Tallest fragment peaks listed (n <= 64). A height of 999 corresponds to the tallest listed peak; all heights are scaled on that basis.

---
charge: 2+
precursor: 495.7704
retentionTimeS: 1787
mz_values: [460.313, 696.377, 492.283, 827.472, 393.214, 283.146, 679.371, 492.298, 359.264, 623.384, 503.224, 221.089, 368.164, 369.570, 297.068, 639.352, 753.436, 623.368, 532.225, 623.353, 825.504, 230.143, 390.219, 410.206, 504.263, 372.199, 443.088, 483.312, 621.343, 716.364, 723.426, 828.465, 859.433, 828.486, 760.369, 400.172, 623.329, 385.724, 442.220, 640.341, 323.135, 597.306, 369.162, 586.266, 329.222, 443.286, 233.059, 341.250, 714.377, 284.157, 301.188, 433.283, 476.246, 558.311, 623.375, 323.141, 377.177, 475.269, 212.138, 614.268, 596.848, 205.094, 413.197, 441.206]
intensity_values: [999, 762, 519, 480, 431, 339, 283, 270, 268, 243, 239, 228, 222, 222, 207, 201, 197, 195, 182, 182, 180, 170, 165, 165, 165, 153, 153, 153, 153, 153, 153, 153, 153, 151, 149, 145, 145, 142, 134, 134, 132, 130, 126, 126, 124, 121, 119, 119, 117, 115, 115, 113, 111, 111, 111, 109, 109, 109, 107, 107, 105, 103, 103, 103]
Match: YGFYTKVL
P(correct): 99%
Modified residues: none
Mass error: +4.1 ppm
Explained intensity: 31%
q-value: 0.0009
Measured neutral mass: 989.526 Da
Fragment matches:
  221.09 b_2
  359.26 y_3
  368.16 b_3
  385.72 y_6 2+
  393.21 internal YTK
  443.29 y_4-NH3
  460.31 y_4
  492.28 internal YTKV
  614.27 b_5-H2O
  623.38 y_5
  760.37 b_6
  827.47 y_7
  859.43 b_7

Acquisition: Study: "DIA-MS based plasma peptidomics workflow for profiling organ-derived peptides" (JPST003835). Organism(s): Mus musculus. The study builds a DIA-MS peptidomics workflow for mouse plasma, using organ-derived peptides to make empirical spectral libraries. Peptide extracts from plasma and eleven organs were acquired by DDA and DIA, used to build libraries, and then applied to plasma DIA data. Recorded for this sample: material: plasma; extract: endogenous peptide extract. Measurement was carried out with no protease digestion. What were the spectra measured on? timsTOF HT.